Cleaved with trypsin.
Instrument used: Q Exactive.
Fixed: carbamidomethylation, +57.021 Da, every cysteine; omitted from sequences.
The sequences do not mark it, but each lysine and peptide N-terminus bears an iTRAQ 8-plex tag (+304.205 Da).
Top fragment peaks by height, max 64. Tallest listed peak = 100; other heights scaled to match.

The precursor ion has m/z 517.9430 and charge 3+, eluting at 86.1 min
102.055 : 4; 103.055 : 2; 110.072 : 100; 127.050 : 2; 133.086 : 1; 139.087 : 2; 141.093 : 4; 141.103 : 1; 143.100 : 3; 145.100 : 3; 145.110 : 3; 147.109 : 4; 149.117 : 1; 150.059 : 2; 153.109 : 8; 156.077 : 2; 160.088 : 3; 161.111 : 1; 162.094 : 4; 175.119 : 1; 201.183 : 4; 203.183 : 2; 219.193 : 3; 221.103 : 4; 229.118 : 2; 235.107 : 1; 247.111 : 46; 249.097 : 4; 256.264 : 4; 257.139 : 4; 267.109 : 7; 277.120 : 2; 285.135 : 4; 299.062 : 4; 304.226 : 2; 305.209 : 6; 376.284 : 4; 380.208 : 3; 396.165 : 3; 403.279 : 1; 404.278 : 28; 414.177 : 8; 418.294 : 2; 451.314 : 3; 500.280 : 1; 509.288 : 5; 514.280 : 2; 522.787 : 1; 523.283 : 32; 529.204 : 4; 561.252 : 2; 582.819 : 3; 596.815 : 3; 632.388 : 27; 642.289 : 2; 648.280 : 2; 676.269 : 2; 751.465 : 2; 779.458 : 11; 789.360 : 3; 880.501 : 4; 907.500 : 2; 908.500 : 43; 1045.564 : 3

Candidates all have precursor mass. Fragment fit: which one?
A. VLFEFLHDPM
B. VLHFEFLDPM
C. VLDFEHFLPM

Candidate C: VLDFEHFLPM. Compare the matched b and y ions: 3 for A, 3 for B and 9 for C.

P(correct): 0.99
Annotated peaks: 110.072 is immonium H, 247.111 is y2, 908.500 is b5, 523.283 is b6^2, 404.278 is b1, 632.388 is b3, 779.458 is b4, 414.177 is FEH internal, 267.109 is EH internal, 880.501 is a5, 376.284 is a1, 257.139 is HF-28 internal, 285.135 is HF internal, 529.204 is DFEH internal, 249.097 is EH-18 internal, 102.055 is immonium E, 396.165 is FEH-18 internal, 1045.564 is b6, 596.815 is b7^2, 150.059 is y1, 514.280 is b6-18^2, 229.118 is LD internal, 751.465 is a4, 277.120 is FE internal